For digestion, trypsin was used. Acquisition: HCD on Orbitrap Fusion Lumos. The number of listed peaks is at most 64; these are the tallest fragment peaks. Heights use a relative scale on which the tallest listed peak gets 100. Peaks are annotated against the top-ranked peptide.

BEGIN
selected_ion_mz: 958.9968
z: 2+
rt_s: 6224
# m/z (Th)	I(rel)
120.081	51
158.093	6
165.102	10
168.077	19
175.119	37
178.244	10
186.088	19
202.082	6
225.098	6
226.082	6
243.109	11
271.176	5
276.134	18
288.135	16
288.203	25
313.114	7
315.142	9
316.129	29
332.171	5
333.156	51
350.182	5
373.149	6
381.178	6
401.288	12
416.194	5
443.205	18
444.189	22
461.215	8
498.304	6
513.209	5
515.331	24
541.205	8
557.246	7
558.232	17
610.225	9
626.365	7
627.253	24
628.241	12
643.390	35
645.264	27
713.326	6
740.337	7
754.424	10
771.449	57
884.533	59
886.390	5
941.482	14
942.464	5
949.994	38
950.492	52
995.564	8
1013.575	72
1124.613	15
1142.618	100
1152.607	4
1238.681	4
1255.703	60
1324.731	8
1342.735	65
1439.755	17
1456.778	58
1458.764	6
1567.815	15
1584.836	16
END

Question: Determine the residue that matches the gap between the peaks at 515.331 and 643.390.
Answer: The observed gap, 128.059, agrees with the residue mass of glutamine (Q), 128.059.

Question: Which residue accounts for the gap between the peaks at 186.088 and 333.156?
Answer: The residue mass of phenylalanine (F) is 147.068, which matches the gap of 147.068.

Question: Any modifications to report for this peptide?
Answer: No reportable modification.

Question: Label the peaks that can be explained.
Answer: y1 = 175.119; y2 = 288.203; y3 = 401.288; y4 = 515.331; y5 = 643.390; y6 = 771.449; y7 = 884.533; y8 = 1013.575; y9 = 1142.618; y10 = 1255.703; y11 = 1342.735; y12 = 1456.778; y13 = 1584.836; b2 = 186.088; b3 = 333.156; b4 = 461.215; y2-17 = 271.176; y4-17 = 498.304; y5-17 = 626.365; y6-17 = 754.424; y8-18 = 995.564; y9-18 = 1124.613; y10-17 = 1238.681; y11-18 = 1324.731; y12-17 = 1439.755; y13-17 = 1567.815; b2-18 = 168.077; b3-18 = 315.142; b3-17 = 316.129; b4-18 = 443.205; b4-17 = 444.189; b5-18 = 557.246; b5-17 = 558.232; b6-17 = 645.264; a2 = 158.093; prec-18^2 = 949.994; prec-17^2 = 950.492; internal NS = 202.082; internal QN = 243.109; internal FQ = 276.134; immonium F = 120.081

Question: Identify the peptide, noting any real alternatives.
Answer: QGFQNSLEELQQNILR
Conf.: 99%

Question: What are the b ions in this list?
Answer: b2, b3 and b4.

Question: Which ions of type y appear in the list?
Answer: y1, y2, y3, y4, y5, y6, y7, y8, y9, y10, y11, y12 and y13.

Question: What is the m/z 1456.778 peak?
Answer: That's y12 at m/z 1456.778, in other words the last 12 residues (NSLEELQQNILR), charge 1+.

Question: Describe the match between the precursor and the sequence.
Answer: Compared with the calculated m/z (958.9949), the error amounts to +2.0 ppm.